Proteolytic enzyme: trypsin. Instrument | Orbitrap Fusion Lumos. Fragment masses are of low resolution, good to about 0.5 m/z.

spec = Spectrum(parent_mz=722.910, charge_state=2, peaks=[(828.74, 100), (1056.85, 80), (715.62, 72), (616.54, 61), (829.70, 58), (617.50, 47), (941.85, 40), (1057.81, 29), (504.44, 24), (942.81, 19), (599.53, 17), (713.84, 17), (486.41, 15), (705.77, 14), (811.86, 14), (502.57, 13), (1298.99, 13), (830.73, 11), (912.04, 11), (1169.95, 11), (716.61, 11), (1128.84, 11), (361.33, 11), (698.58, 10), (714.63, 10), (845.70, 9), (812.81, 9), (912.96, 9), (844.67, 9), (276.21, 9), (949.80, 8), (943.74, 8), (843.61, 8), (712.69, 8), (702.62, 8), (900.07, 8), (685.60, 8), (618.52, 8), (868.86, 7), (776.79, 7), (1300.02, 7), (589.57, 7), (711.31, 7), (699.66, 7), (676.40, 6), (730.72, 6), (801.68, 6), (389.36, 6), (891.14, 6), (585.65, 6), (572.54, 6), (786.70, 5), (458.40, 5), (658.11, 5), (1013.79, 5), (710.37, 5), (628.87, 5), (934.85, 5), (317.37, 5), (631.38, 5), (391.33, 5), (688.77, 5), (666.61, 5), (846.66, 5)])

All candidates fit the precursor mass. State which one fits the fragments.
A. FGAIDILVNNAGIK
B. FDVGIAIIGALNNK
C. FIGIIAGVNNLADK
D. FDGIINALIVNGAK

A
Matches (b and y ions) = 17 for A, 4 for B, 2 for C and 5 for D.

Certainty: 0.99
Assignments: 276.21 b3+; 317.37 y3+; 389.36 b4+; 486.41 b5-H2O+; 502.57 y5+; 504.44 b5+; 585.65 y11++; 589.57 a6+; 599.53 b6-H2O+ or y6-NH3+; 616.54 y6+; 698.58 y7-NH3+; 702.62 a7+; 712.69 b7-H2O+; 715.62 y7+; 716.61 y7+ M+1; 730.72 b7+; 801.68 a8+; 828.74 y8+; 941.85 y9+; 942.81 y9+ M+1; 1056.85 y10+; 1057.81 b10+; 1128.84 b11+; 1169.95 y11+; 1298.99 b13+; 1300.02 b13+ M+1